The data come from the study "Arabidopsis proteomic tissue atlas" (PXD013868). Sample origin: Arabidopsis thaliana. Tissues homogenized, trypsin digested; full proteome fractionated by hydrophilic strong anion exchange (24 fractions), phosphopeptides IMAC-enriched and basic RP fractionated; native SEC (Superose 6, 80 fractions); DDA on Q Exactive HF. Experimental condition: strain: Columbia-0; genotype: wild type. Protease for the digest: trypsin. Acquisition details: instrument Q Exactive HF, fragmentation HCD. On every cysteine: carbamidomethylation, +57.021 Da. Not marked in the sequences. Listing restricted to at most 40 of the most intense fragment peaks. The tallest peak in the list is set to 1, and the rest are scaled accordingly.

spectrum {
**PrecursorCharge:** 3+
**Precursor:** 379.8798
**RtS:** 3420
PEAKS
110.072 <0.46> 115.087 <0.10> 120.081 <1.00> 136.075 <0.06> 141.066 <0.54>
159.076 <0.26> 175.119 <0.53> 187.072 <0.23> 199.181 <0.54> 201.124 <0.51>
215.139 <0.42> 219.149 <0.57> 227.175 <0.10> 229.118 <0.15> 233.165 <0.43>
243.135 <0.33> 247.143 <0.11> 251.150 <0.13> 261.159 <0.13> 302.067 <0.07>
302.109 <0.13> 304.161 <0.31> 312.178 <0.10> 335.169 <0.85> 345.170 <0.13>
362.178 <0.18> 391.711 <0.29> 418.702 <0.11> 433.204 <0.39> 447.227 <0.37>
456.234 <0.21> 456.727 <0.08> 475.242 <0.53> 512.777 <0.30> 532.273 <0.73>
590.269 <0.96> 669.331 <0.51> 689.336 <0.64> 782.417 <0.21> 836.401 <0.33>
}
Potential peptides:
1. LLEIHVEER: 99%
Mods: none
Molecular formula: C50H84N14O16
Theoretical neutral mass: 1136.6190 Da
Precursor mass error: -1.2 ppm
Share of listed intensity explained: 52%
Backbone bonds with an ion: 8 of 8
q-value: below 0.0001
Order not fixed by the main ion series: none
Annotated peaks: 175.119 is y1 | 304.161 is y2 | 433.204 is y3 | 532.273 is y4 | 669.331 is y5 | 335.169 is y5^2 | 782.417 is y6 | 391.711 is y6^2 | 456.234 is y7^2 | 512.777 is y8^2 | 227.175 is b2 | 447.227 is y7-H2O^2 | 199.181 is a2 | 201.124 is int VE-CO | 215.139 is int LE-CO | 229.118 is int VE | 243.135 is int LE | 251.150 is int IH | 110.072 is imm H
Another precursor seems to contribute: ADIFVDYHR/3 at m/z 379.19, with 187.072 is b2 | 312.178 is y2 | 475.242 is y3 | 590.269 is y4 | 689.336 is y5 | 836.401 is y6